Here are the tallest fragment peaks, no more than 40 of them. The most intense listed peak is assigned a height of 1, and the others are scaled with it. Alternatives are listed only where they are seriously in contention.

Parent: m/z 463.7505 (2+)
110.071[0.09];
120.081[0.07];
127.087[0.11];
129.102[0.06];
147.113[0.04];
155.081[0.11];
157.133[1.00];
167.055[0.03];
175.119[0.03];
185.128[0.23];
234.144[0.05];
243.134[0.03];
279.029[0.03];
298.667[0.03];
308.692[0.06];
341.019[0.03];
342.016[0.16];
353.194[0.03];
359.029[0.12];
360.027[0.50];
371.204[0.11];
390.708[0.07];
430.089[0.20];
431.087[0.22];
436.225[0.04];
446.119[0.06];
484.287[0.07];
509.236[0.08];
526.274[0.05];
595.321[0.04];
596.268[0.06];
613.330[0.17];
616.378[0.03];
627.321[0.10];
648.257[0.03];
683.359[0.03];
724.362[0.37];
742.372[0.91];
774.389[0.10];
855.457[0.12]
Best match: AIEELHSK [near certain, 99%]
PTMs: none
Theoretical neutral mass: 925.4869 Da
Explained intensity: 60%
Backbone bonds with an ion: 7 of 7
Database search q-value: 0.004
Precursor neutral mass: 925.486 Da
What each peak is: 110.071 [imm. H] | 129.102 [y1-H2O] | 147.113 [y1] | 157.133 [a2] | 185.128 [b2] | 234.144 [y2] | 243.134 [int IE] | 353.194 [y3-H2O] | 371.204 [y3] | 484.287 [y4] | 509.236 [int EELH] | 595.321 [y5-H2O] | 613.330 [y5] | 724.362 [y6-H2O] | 742.372 [y6] | 855.457 [y7]

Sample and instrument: Source species: Nicotiana benthamiana. Sample conditions: material: leaf nuclear fractions and isolated Cajal bodies; extract: fluorescence-activated sorted nuclei and particles, crosslink reversed; method: label-free, Orbitrap Exploris 480, top20 HCD; pooled peak list. Proteolysis was carried out with trypsin. Where isotope peaks gave a fragment's charge, it was converted to its singly charged m/z.